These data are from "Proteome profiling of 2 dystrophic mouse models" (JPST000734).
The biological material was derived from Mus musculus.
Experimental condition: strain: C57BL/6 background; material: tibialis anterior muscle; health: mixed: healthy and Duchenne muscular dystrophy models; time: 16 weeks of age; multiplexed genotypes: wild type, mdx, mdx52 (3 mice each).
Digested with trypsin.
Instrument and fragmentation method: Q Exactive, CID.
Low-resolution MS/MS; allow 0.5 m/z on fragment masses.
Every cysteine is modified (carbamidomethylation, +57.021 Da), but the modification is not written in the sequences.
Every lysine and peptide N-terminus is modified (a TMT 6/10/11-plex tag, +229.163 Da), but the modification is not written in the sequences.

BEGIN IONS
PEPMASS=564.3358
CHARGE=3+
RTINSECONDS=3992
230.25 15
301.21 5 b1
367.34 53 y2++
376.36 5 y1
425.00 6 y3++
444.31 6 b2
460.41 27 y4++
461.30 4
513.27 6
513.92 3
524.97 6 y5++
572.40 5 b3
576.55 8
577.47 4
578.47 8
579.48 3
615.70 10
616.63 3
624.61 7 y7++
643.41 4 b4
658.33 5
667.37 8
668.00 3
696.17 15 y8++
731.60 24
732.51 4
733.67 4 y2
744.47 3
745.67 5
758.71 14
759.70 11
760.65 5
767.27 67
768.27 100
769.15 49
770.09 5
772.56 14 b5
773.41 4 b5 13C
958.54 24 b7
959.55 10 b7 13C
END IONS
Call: AE[Methyl]QAEADKK [very likely, 90%]
Modifications: methylation on E2 | Chemical formula: C65[13C]12H130N15[15N]3O23 | Calculated mass: 1689.9870 Da | Precursor error: -0.8 ppm | Precursor neutral mass: 1689.986 Da | Order not fixed by the main ion series: none